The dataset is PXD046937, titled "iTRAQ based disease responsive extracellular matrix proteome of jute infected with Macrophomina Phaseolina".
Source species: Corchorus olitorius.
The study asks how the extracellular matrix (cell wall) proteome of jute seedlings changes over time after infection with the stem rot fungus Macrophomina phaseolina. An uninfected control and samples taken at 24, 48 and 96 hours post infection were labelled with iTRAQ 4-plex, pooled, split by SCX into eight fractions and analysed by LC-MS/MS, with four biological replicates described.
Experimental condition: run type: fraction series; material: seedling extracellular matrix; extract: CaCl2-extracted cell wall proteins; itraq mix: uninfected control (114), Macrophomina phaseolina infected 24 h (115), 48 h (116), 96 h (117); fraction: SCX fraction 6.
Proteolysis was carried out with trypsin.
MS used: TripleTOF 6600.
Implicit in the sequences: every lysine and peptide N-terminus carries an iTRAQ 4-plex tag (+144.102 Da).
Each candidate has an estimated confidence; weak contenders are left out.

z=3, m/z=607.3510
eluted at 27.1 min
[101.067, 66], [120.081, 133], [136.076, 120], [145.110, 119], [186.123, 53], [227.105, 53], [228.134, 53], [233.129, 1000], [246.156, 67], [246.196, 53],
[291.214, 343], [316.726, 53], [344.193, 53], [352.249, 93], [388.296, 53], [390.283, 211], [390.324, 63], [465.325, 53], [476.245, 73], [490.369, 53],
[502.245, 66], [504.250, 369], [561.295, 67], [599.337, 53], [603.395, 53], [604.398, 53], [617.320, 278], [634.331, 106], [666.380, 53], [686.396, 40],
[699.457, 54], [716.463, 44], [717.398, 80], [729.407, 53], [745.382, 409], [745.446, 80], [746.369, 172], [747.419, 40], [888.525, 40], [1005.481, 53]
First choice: TEELQPYVLNVVK [secure, 99%]
Elemental formula: C78[13C]6H138N18[15N]2O24
Precursor mass error: -1.3 ppm
Matched intensity: 49%
Protein: Aspartate aminotransferase (COLO4_18928, A0A1R3J7A9)
Position in protein: 32-44
Measured neutral mass: 1819.031 Da
Residues whose order the peaks leave open: P6-Y7, N10-V11
Annotated peaks:
* 101.07 = Imm-Q
* 136.08 = Imm-Y
* 145.11 = intact tag
* 228.13 = int LN
* 246.16 = b1
* 291.21 = y1
* 390.28 = y2
* 476.25 = a3
* 504.25 = b3
* 603.40 = y4
* 617.32 = b4
* 699.46 = y5-NH3
* 716.46 = y5
* 717.40 = a5
* 745.38 = b5
* 1005.48 = b7